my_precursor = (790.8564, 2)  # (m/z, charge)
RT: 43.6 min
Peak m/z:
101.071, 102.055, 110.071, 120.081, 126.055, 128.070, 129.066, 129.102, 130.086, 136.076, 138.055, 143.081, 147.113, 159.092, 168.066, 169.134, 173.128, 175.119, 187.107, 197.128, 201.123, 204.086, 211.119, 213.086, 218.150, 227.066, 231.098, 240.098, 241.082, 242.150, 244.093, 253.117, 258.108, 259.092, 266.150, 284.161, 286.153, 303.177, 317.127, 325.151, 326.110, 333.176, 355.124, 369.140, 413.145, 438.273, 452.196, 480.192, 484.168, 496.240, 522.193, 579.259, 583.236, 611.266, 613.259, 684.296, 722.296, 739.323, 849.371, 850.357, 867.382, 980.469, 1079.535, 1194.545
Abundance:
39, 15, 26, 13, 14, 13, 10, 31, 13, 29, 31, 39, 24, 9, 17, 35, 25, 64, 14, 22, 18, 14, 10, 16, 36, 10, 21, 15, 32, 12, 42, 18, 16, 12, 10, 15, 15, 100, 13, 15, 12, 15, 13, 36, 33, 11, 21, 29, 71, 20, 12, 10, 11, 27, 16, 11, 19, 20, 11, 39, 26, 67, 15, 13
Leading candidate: EEQDVLQQDYDAK
Reliability: 99%
Theoretical neutral mass: 1579.7002 Da; Precursor mass error: -1.2 ppm; Explained intensity: 44%; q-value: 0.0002; Order taken from the database: Q3-D4
Identified fragments:
101.07 → Q immonium
102.06 → a1
129.10 → y1-18
130.09 → y1-17
136.08 → Y immonium
147.11 → y1
201.12 → y2-17
218.15 → y2
231.10 → a2
241.08 → b2-18
259.09 → b2
333.18 → y3
369.14 → b3-18
484.17 → b4-18
496.24 → y4
583.24 → b5-18
611.27 → y5
722.30 → y6-17
739.32 → y6
849.37 → y7-18
850.36 → y7-17
867.38 → y7
980.47 → y8
1079.54 → y9

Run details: Taxonomy: Drosophila melanogaster. Enzyme: trypsin. Run on Q Exactive, fragmented with HCD.